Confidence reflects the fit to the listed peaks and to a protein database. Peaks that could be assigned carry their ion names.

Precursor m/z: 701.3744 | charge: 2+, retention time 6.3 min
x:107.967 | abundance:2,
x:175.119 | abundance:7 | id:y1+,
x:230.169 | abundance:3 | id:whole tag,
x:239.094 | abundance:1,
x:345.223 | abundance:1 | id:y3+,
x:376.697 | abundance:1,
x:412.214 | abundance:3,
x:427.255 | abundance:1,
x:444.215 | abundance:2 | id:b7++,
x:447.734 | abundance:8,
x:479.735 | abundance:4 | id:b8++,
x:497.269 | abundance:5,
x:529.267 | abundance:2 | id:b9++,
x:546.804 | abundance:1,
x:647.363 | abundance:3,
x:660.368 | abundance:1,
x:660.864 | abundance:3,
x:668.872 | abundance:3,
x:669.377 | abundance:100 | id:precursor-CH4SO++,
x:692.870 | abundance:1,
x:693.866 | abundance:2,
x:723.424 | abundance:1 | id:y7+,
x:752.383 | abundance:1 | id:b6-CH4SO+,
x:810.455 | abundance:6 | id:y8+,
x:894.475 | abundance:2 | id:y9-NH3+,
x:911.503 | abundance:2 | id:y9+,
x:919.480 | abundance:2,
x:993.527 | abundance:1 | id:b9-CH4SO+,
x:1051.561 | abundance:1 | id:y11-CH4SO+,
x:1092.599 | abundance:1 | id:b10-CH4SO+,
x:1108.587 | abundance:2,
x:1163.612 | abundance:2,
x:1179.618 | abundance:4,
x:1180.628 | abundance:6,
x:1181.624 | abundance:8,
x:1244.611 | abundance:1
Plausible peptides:
#1 (tmt)-GGM(ox)TSHAAVVAR, 99%
Modifications: a TMT 6/10/11-plex tag on the N-terminus and oxidation on M3
Theoretical neutral mass: 1400.7397 Da
Share of listed intensity explained: 69%
Backbone bonds with an ion: 7 of 11
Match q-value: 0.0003
Stretches of unproven order: G1-M3, H6-A7, V10-A11

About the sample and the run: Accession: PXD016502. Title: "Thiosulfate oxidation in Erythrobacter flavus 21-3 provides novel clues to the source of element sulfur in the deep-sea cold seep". Taxonomy: Qipengyuania flava. Recorded for this sample: strain: 21-3; genome: CP032228; material: cells; genotype: wild type; medium: 2216E marine broth in artificial seawater. enzyme=trypsin. The measurements used Q Exactive Plus as the mass spectrometer and HCD for fragmentation.